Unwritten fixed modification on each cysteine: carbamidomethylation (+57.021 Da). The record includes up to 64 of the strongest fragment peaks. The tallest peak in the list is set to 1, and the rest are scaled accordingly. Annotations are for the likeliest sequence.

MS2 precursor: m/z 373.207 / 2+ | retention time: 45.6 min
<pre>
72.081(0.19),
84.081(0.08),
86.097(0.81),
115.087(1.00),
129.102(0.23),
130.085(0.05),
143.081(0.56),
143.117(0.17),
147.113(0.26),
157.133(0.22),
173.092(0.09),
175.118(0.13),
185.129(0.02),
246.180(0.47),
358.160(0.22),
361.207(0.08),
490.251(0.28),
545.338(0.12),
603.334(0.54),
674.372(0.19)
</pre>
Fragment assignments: a2 (115.087) | imm L/I (86.097) | b2 (143.081) | y5 (603.334) | y2 (246.180) | y4 (490.251) | y1 (147.113) | y1-H2O (129.102) | int. LED (358.160) | int. AL-CO (157.133) | imm V (72.081) | y6 (674.372) | imm K-NH3 (84.081) | y3 (361.207) | y1-NH3 (130.085) | int. AL (185.129)
Ranking:
  AALEDVK, very high, 99%
Molecular formula: C32H56N8O12
Calculated monoisotopic mass: 744.4018 Da
Intensity explained: 91%
Backbone bonds with an ion: 6 of 6
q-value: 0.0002
From protein: Ribosomal silencing factor RsfS (rsfS, Q88DL6)
Protein's organism: Pseudomonas putida
Stretches of unproven order: none

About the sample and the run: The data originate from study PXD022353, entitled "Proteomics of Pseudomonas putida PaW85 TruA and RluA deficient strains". Species sampled: Pseudomonas putida KT2440. Recorded for this sample: strain: PaW85 (KT2440 isogenic); material: whole cells; genotype: wild type; medium: M9 glucose + casamino acids; time: mid-log phase. Protease for the digest: trypsin. The measurements were made on LTQ Orbitrap XL.